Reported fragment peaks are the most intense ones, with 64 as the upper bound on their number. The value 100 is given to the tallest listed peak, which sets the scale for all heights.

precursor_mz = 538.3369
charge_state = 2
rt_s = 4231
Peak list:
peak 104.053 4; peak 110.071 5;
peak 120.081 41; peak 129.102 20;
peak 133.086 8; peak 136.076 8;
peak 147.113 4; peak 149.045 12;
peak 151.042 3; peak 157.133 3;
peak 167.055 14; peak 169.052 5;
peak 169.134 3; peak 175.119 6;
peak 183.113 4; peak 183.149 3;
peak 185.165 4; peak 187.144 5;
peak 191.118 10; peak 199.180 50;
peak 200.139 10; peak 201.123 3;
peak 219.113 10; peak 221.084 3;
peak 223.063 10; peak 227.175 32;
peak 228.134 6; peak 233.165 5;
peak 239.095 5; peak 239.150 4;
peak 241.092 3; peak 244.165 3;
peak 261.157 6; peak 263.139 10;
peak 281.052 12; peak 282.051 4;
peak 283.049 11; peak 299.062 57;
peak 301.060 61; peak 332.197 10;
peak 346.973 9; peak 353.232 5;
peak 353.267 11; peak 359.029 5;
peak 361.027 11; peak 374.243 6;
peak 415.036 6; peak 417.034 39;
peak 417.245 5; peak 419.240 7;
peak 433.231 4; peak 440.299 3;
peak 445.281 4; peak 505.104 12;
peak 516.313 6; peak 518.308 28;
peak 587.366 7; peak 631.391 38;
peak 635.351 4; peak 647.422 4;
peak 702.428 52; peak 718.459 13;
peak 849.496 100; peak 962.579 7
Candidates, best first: {"LLFAIVRPF": "high"}
Modifications: none | Calculated mass: 1074.6590 Da | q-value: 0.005 | Species: Drosophila melanogaster | Specificity: one end was not made by the enzyme | Residues the ladder does not order: P8-F9
Interpreted peaks:
  120.081 imm F
  191.118 FA-CO internal
  199.180 a2
  219.113 FA internal
  227.175 b2
  263.139 y2
  332.197 LFA internal
  374.243 b3
  419.240 y3
  440.299 AIVR internal
  445.281 b4
  518.308 y4
  631.391 y5
  702.428 y6
  849.496 y7
  962.579 y8

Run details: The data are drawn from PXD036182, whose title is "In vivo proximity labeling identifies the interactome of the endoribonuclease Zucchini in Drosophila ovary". Sample organism: Drosophila melanogaster. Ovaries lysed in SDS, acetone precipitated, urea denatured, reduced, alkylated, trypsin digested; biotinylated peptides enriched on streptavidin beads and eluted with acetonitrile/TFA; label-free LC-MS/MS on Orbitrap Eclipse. The sample: material: ovary; genotype: transgenic Zucchini-TurboID; treatment: bait: Zucchini-TurboID; extract: streptavidin-enriched biotinylated peptides. Digestion: trypsin. Which instrument and fragmentation? Orbitrap Eclipse and HCD.